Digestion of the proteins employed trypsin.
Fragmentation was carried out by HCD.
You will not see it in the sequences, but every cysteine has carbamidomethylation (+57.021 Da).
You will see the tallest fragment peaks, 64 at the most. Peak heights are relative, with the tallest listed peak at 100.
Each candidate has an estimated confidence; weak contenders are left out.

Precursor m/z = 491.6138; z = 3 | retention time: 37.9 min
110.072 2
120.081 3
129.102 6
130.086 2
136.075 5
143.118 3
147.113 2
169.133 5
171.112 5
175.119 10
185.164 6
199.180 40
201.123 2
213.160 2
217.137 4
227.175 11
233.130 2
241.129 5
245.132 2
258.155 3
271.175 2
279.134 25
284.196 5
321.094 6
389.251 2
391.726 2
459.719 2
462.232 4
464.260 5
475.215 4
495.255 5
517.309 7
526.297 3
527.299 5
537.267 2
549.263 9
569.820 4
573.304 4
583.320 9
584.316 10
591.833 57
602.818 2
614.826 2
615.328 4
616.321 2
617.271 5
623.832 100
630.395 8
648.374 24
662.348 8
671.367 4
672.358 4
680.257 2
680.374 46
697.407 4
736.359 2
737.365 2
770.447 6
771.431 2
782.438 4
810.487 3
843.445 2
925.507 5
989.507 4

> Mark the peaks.
- y1, 175.119
- a2, 199.180
- b2, 227.175
- internal-TR, 258.155
- y2-NH3, 271.175
- y3, 389.251
- y8^2, 495.255
- y4, 517.309
- y9^2, 573.304
- b10-H2O^2, 584.316
- y10-CH4SO^2, 591.833
- y10-H2O^2, 614.826
- y10^2, 623.832
- y5, 630.395
- y11-CH4SO^2, 648.374
- y11-H2O^2, 671.367
- y11^2, 680.374
- b7, 843.445
- y8-CH4SO, 925.507
- y8, 989.507

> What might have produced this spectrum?
IITRPM[+15.9949]DLQTLR
Confidence: 99%

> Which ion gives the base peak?
m/z 623.832 is y10^2: the last 10 residues (TRPMDLQTLR), charge 2+.

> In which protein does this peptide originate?
Transcription initiation factor TFIID subunit 1-like (TAF1L, Q8IZX4), residues 1439 to 1450 (not unique: other genes encoding it, 1).

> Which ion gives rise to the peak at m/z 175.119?
The peak at m/z 175.119 comes from y1, that is, the last residue (R), charge 1+.